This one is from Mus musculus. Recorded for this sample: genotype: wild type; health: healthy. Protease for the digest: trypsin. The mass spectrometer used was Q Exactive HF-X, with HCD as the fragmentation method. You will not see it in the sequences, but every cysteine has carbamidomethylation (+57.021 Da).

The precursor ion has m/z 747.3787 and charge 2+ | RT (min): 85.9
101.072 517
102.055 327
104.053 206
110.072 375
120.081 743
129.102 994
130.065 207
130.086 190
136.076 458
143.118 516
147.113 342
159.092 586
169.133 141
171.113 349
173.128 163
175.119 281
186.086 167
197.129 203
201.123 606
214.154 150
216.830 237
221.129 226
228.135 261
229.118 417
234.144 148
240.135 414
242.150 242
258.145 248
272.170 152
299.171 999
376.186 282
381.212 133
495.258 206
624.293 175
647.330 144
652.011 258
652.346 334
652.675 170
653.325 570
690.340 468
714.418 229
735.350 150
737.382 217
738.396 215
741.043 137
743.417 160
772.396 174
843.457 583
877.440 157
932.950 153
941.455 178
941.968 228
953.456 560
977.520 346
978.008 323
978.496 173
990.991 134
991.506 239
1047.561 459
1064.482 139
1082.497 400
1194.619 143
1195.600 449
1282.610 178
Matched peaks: 147.113 is y1 | 234.144 is y2 | 381.212 is y3 | 495.258 is y4 | 624.293 is y5 | 737.382 is y6 | 953.456 is y8 | 1082.497 is y9 | 1195.600 is y10 | 171.113 is b2 | 299.171 is b3 | 129.102 is y1-H2O | 130.086 is y1-NH3 | 1064.482 is y9-H2O | 653.325 is y11-H2O++ | 143.118 is a2 | 101.072 is Imm-Q | 102.055 is Imm-E | 120.081 is Imm-F
Plausible peptides:
1. AVQLESELENFSK - almost certain
PTMs: none
Elemental formula: C65H104N16O24
Calculated monoisotopic mass: 1492.7409 Da
Error: +1.3 ppm
Bond coverage: 10 of 12
Residues the ladder does not order: A1-V2, S6-E7